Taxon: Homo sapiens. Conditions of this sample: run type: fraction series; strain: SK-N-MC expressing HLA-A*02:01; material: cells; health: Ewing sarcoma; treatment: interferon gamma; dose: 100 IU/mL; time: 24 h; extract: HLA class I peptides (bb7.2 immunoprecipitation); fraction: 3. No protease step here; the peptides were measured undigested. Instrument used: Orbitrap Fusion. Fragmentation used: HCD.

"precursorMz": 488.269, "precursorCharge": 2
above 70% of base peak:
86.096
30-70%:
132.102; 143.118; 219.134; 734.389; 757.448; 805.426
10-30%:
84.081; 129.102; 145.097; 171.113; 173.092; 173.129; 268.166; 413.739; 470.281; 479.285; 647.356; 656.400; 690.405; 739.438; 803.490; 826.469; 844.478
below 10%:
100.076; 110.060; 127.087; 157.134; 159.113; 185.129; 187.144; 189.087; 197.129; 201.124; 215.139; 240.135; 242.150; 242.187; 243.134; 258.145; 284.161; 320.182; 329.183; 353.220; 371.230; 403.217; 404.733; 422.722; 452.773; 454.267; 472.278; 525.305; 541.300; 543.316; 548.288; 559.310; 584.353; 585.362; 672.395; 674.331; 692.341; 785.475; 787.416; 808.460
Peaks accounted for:
m/z 132.102: y1 +L
m/z 548.288: y4 +RME
m/z 647.356: y5 +V
m/z 734.389: y6 +S
m/z 805.426: y7 +A
m/z 403.217: y7 2+
m/z 171.113: b2 +GL
m/z 242.150: b3 +A
m/z 329.183: b4 +S
m/z 584.353: b6 +VR
m/z 422.722: b8 2+ +ME
m/z 243.134: y2-H2O
m/z 787.416: y7-H2O
m/z 143.118: a2
m/z 157.134: int(LA-CO)
m/z 185.129: int(LA)
m/z 240.135: int(ASV-H2O)
m/z 258.145: int(ASV)
m/z 371.230: int(LASV)
m/z 86.096: imm(L/I)
Candidates, best first:
1) GLASVRMEL - secure, 99%
Matched intensity: 45%
Precursor neutral mass: 974.523 Da
Order taken from the database: G1-L2, M7-E8
Probably mixed in: ATLKELTSL (2+), giving b2 173.092, y2 219.134, y3 320.182, b5 543.316, b6 656.400, y6 690.405, b7 757.448, y7 803.490, b8 844.478